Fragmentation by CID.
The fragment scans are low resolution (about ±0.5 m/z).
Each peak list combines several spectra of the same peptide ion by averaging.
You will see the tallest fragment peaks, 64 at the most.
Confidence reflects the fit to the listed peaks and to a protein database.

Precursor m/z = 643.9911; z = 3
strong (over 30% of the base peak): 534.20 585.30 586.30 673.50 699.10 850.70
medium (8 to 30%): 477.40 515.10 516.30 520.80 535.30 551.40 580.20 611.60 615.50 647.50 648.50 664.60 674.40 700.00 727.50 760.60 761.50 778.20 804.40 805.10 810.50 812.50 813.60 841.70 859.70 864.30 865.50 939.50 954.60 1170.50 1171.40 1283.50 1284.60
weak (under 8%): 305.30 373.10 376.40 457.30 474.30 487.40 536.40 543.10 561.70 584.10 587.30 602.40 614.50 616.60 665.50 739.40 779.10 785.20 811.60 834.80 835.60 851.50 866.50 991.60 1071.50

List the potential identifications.
IVDEQPGAECQLIGTATGK, 0.99

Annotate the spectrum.
305.30,y3+
376.40,y4+
477.40,y5+
534.20,y6+
647.50,y7+
760.60,y8+
991.60,y10+
673.50,y14++
859.70,y17++
457.30,b4+
585.30,b5+
739.40,b7+
810.50,b8+
939.50,b9+
1170.50,b11+
1283.50,b12+
699.10,b13++
727.50,b14++
778.20,b15++
864.30,b17++
516.30,y6-H2O+
487.40,y10-H2O++
850.70,y17-H2O++
804.40,b16-H2O++
535.30,y6+ iso1
586.30,b5+ iso1
761.50,y8+ iso1
811.60,b8+ iso1
1171.40,b11+ iso1
1284.60,b12+ iso1

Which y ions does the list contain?
y3, y4, y5, y6, y7, y8, y10, y14 and y17.

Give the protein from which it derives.
Uncharacterized protein YjeI (yjeI, P0AF70), residues 34 to 52.

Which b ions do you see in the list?
b4, b5, b7, b8, b9, b11, b12, b13, b14, b15 and b17.